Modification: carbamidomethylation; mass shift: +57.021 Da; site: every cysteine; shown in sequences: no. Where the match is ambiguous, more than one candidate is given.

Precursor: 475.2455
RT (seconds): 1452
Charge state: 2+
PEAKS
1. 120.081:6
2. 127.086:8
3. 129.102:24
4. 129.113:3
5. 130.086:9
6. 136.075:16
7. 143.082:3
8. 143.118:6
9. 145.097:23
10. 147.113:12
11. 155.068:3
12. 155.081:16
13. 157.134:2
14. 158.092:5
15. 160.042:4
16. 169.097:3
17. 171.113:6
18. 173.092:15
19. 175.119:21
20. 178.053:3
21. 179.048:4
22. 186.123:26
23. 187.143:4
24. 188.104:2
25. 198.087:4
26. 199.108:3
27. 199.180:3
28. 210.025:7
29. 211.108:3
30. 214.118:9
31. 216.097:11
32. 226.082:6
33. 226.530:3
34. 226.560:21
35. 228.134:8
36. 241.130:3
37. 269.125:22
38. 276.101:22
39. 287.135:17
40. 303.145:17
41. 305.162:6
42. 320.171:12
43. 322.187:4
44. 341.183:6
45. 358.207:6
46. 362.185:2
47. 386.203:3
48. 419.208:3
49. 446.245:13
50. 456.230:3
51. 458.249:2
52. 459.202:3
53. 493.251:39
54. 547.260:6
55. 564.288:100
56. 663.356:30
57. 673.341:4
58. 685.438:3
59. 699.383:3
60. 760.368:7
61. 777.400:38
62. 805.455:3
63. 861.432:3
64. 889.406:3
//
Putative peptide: ATNVAGNFR, confident
PTMs: none
Molecular formula: C40H64N14O13
Calculated monoisotopic mass: 948.4777 Da
Error: -1.3 ppm
Explained intensity: 64%
Backbone bonds with an ion: 6 of 8
Neutral mass: 948.476 Da
Order not fixed by the main ion series: A1-T2, G6-N7
Fragment matches:
120.081 → immonium F
129.113 → immonium R
143.118 → int. VA-CO
145.097 → a2
155.081 → b2-H2O
158.092 → y1-NH3
171.113 → int. VA
173.092 → b2
175.119 → y1
186.123 → int. NV-CO
188.104 → int. TN-CO
198.087 → int. TN-H2O
214.118 → int. NV
216.097 → int. TN
228.134 → int. VAG
269.125 → b3-H2O
287.135 → b3
305.162 → y2-NH3
322.187 → y2
358.207 → a4
386.203 → b4
419.208 → y3-NH3
493.251 → y4
547.260 → y5-NH3
564.288 → y5
663.356 → y6
760.368 → y7-NH3
777.400 → y7

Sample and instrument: Species sampled: Fervidobacterium changbaicum. Experimental condition: strain: CBS-1; genome: CP026721. Enzyme: trypsin. The peptides were measured on Orbitrap Exploris 480.